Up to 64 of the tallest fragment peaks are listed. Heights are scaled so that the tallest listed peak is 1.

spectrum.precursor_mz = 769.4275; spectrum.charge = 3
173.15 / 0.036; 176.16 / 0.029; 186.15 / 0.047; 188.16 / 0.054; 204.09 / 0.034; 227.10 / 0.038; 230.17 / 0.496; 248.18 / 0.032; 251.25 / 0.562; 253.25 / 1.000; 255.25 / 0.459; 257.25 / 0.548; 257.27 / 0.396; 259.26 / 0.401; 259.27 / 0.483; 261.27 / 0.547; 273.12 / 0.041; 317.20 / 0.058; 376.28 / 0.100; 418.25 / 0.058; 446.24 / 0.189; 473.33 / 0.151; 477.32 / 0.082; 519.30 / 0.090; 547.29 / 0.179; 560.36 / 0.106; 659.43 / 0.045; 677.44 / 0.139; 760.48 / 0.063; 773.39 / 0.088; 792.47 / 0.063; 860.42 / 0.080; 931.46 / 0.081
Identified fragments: y1 +K[+229.1629] 376.28, y2 +T 477.32, y4 +TV 677.44, y5 +D 792.47, b1 +[+229.1629]-S 317.20, b2 +E 446.24, b3 +T 547.29, b5 +PE 773.39, b6 +S 860.42, b7 +A 931.46, y4-H2O 659.43, a2 418.25, a3 519.30, cleaved tag 230.17
Assignment: [+229.1629]-SETPESAPK[+229.1629]EDTVTK[+229.1629]
Confidence: 99%
Close rivals: nothing close
Modified residues: a TMT 6/10/11-plex tag on the N-terminus, a TMT 6/10/11-plex tag on K9 and a TMT 6/10/11-plex tag on K15
Formula: C91[13C]12H171N20[15N]3O35
Mass error: -0.6 ppm
Intensity explained: 26%
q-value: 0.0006
Protein: Histone deacetylase (MGAL_10B094344, A0A8B6CG13)
Location: 502-516
Protein's organism: Mytilus galloprovincialis
Measured neutral mass: 2305.261 Da

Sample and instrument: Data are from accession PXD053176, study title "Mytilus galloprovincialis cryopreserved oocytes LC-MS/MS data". The sample is from Mytilus galloprovincialis. Sample conditions: material: oocytes; multiplexed conditions: seawater control, DMSO 1.5 M, ethylene glycol 1.5 M, each cryoprotectant with flash freezing or monitored slow freezing; fraction: 3. Protease for the digest: trypsin. The instrument was LTQ Orbitrap Elite.